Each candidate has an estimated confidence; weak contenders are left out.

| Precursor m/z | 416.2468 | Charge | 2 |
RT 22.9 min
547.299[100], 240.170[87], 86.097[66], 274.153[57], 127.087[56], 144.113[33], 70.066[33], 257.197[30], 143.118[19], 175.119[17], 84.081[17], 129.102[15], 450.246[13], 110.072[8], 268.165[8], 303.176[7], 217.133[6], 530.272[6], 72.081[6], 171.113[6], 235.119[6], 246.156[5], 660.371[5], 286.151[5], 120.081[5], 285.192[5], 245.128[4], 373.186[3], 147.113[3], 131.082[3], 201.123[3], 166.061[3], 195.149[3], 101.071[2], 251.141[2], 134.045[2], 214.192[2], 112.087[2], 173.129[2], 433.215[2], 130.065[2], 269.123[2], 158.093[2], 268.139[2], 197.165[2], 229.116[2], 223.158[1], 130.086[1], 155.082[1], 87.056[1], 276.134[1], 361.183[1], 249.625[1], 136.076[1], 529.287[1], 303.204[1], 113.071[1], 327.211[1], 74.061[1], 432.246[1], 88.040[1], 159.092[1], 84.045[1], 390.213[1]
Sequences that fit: {"VGKPM[Oxidation]RK": "likely, 75%"}
Assignments: {"y1": 147.113, "y3": 450.246, "y4": 547.299, "y4^2": 274.153, "b3": 285.192, "b5": 529.287, "y1-NH3": 130.086, "y3-NH3": 433.215, "y4-NH3": 530.272, "b3-NH3": 268.165, "a2": 129.102, "a3": 257.197, "int KPM[Oxidation]": 373.186, "Imm-P": 70.066, "Imm-V": 72.081, "Imm-K-NH3": 84.081, "Imm-R-NH3": 112.087}

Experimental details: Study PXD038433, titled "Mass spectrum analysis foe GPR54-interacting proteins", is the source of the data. The origin of the sample is Mus musculus. The study asks how the GPCR Gpr54, activated by kisspeptin-10 (Kp-10), controls Src kinase activity in osteoclasts. Gpr54 was immunoprecipitated from RAW264.7 macrophage lysates with or without 20 minutes of Kp-10 treatment, and co-precipitated proteins, especially phosphatases, were identified by label-free mass spectrometry. Sample details: strain: RAW264.7; material: macrophage cell line whole-cell lysate; time: 20 minutes; extract: anti-Gpr54 immunoprecipitation, on-bead tryptic digest. enzyme=trypsin. Spectra from Q Exactive, fragmentation method HCD.